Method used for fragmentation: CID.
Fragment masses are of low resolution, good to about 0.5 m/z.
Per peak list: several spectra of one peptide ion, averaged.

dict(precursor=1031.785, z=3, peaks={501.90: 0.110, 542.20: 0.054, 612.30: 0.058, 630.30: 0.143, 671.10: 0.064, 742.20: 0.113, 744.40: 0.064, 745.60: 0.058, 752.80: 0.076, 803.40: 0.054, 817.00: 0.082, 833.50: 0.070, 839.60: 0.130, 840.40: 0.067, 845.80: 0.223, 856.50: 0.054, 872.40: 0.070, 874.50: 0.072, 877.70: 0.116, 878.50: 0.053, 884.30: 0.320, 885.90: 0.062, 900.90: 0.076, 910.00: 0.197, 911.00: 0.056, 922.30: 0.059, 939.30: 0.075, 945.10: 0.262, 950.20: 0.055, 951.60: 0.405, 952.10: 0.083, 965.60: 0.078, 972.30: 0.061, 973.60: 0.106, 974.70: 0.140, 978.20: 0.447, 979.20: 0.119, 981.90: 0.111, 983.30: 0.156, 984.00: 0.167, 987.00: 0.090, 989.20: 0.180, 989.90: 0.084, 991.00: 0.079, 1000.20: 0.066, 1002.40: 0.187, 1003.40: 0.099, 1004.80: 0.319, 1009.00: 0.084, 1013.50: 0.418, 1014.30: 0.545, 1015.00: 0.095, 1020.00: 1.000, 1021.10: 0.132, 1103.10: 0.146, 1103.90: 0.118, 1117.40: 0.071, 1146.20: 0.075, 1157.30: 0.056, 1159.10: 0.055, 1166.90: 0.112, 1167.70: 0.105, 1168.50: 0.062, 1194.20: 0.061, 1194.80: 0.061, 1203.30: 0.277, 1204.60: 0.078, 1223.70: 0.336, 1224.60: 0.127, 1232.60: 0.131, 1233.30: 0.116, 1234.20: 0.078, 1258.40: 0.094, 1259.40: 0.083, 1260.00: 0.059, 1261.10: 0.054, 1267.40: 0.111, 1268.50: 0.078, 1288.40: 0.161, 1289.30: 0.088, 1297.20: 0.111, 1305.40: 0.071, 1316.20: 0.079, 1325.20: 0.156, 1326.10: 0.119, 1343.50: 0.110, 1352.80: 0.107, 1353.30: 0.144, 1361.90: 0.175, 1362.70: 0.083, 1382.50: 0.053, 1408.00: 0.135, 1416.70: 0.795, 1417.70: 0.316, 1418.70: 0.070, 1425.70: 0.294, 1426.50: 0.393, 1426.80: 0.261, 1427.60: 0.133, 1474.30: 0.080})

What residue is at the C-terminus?
Lysine, written K.

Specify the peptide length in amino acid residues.
Residue count: 26.

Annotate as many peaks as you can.
y5 630.30; y7 +ED 874.50; y8 +K 1002.40; y8++ 501.90; y9 +D 1117.40; y13++ 817.00; y15++ +GE 910.00; y18++ +EEK 1103.10; y20++ +AE 1203.30; y22++ +DE 1325.20; y23++ +D 1382.50; y24++ +S 1426.50; b21++ 1232.60; b22++ +E 1297.20; b23++ +E 1361.90; b24++ +K 1425.70; y5-H2O 612.30; y7-H2O 856.50; b5-H2O 542.20; b7-H2O 742.20; b21-H2O++ 1223.70; b24-H2O++ 1416.70; y8 iso1 1003.40

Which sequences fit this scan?
#1 EISDDEAEEEKGEKEEEDKEDEEKPK, probability 99%

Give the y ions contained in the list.
y5, y7, y8, y9, y13, y15, y18, y20, y22, y23 and y24.